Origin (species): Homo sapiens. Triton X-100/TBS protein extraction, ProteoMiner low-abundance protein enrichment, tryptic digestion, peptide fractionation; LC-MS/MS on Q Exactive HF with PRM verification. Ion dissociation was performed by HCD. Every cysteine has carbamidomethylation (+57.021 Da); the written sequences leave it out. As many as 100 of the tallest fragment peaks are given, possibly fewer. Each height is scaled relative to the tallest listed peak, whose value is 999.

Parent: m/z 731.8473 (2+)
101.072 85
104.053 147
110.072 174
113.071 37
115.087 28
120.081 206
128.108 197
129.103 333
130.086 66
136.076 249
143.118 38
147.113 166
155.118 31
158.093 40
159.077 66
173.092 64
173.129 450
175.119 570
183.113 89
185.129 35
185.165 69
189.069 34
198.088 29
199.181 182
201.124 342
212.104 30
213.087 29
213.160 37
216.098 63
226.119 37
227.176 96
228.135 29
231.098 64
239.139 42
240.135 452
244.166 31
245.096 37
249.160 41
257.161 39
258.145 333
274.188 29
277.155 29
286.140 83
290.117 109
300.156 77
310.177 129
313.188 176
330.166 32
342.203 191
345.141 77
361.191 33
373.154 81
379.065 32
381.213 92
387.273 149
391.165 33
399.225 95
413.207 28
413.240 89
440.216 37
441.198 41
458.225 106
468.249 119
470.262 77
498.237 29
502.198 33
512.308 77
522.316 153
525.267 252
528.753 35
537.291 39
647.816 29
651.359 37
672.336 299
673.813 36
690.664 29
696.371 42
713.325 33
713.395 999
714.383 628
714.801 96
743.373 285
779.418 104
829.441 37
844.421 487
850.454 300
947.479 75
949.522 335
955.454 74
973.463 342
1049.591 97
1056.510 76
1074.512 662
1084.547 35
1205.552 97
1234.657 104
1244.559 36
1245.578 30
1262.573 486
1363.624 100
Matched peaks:
- imm M, 104.053
- imm F, 120.081
- y(1)-H2O, 129.103
- y(1)-NH3, 130.086
- imm Y, 136.076
- y(1), 147.113
- int(TG), 159.077
- int(TA), 173.092
- a(2), 173.129
- b(2)-H2O, 183.113
- int(GM), 189.069
- int(GSA-H2O), 198.088
- b(2), 201.124
- int(TE-H2O), 213.087
- int(GSA), 216.098
- int(TE), 231.098
- b(3)-H2O, 240.135
- b(3), 258.145
- int(TGM), 290.117
- y(2), 310.177
- y(3), 381.213
- int(TGMT), 391.165
- y(4), 468.249
- y(5), 525.267
- y(10)-H2O²⁺, 528.753
- y(6), 672.336
- y(7), 743.373
- y(8), 844.421
- y(9)-H2O, 955.454
- y(9), 973.463
- y(10)-H2O, 1056.510
- y(10), 1074.512
- y(11), 1205.552
- y(12)-H2O, 1244.559
- y(12), 1262.573
- y(13), 1363.624
Interpretation: VTGMTETAFGSAYK 0.99
PTMs: none
Molecular formula: C64H99N15O22S
Error: -0.6 ppm
Intensity explained: 51%
Bond coverage: 13 of 13
Observed mass: 1461.680 Da
Residues whose order the peaks leave open: none